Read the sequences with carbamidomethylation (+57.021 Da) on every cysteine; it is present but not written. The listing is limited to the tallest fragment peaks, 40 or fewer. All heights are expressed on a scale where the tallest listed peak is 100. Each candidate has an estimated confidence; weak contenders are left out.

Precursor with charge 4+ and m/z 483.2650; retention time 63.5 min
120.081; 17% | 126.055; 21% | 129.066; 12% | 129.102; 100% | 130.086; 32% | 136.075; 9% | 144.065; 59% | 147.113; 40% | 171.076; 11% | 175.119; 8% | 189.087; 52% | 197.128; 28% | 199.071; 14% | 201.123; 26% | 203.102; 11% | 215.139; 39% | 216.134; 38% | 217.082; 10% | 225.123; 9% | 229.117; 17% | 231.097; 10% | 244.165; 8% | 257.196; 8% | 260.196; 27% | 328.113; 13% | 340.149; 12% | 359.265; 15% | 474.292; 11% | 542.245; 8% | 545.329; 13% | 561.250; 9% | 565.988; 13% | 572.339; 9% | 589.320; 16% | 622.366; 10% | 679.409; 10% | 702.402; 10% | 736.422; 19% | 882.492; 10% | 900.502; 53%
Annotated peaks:
  129.10 y1-H2O
  130.09 y1-NH3
  147.11 y1
  189.09 a2
  199.07 b2-H2O
  217.08 b2
  260.20 y2
  328.11 b3-H2O
  359.27 y3
  474.29 y4
  542.25 int PTLDD
  589.32 y5
  622.37 y11(2+)
  702.40 y6
  736.42 y13(2+)
  882.49 y8-H2O
  900.50 y8
Suggested sequence: DTEIDLSKKPTLDDVLK
ID confidence: secure, 99%
Elemental formula: C84H144N20O31; Calculated monoisotopic mass: 1929.0306 Da; Precursor mass error: +0.1 ppm; Matched intensity: 53%; Cleavages seen: 10 of 16; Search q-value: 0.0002; Protein: Very-long-chain enoyl-CoA reductase (TSC13, Q99190); Species: Saccharomyces cerevisiae; Residues whose order the peaks leave open: D1-T2, E3-I4, D5-L6, S7-K9, P10-T11

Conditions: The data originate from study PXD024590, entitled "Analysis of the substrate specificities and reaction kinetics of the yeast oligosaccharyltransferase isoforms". Derived from Saccharomyces cerevisiae. For digestion, trypsin was used. MS2 spectra: HCD, acquired on Q Exactive.